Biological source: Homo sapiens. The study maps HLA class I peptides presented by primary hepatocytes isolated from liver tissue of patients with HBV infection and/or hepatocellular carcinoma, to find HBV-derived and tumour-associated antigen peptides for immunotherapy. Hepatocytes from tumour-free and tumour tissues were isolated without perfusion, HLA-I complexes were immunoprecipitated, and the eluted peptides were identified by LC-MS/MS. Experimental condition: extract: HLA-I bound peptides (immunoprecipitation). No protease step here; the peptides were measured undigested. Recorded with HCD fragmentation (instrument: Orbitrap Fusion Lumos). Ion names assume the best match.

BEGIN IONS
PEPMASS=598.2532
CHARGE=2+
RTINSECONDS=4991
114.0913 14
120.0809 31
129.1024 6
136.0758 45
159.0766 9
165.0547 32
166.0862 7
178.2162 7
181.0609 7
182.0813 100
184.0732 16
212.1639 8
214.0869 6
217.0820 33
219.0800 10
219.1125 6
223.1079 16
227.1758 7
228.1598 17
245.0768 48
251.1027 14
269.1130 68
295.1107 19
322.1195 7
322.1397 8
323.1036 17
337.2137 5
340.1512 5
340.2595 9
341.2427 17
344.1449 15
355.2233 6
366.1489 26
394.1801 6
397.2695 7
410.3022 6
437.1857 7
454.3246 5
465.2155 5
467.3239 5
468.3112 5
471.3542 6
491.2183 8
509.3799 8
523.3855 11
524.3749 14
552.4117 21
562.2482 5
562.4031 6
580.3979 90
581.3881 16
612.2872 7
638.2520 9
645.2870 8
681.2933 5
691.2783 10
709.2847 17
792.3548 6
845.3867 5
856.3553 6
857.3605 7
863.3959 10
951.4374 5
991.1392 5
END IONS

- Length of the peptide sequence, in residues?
  10 residues long.

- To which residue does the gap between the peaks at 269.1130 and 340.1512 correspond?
  For a gap of 71.0382, the match is alanine (A), with residue mass 71.0371.

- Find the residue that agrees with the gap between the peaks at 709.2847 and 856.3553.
  A residue mass of 147.0684, that of phenylalanine (F), matches the observed gap of 147.0706.

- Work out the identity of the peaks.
  182.0813 (y1 +Y) | 269.1130 (y2 +S) | 340.1512 (y3 +A) | 951.4374 (y8) | 245.0768 (b2 +DE) | 344.1449 (b3 +V) | 491.2183 (b4 +F) | 638.2520 (b5 +M(ox)) | 709.2847 (b6 +A) | 856.3553 (b7 +F) | 251.1027 (y2-H2O) | 322.1397 (y3-H2O) | 645.2870 (b6-CH4SO) | 691.2783 (b6-H2O) | 792.3548 (b7-CH4SO) | 863.3959 (b8-CH4SO) | 217.0820 (a2) | 681.2933 (a6) | 159.0766 (internal AS) | 219.0800 (internal M(ox)A) | 219.1125 (internal AF) | 295.1107 (internal FM(ox)) | 366.1489 (internal FM(ox)A) | 394.1801 (internal VFM(ox)) | 437.1857 (internal M(ox)AFA) | 465.2155 (internal VFM(ox)A) | 120.0809 (imm F) | 136.0758 (imm Y)

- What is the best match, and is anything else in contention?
  1. DEVFM(ox)AFASY | very high

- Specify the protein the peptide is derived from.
  Microsomal glutathione S-transferase 1 (MGST1, P10620), residues 10 to 19.

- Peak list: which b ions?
  b2, b3, b4, b5, b6 and b7.

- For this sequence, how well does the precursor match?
  Theoretical m/z = 598.2524, thus error = +1.3 ppm.

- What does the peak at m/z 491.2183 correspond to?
  Assignment for m/z 491.2183: b4, i.e. the first 4 residues (DEVF), charge 1+.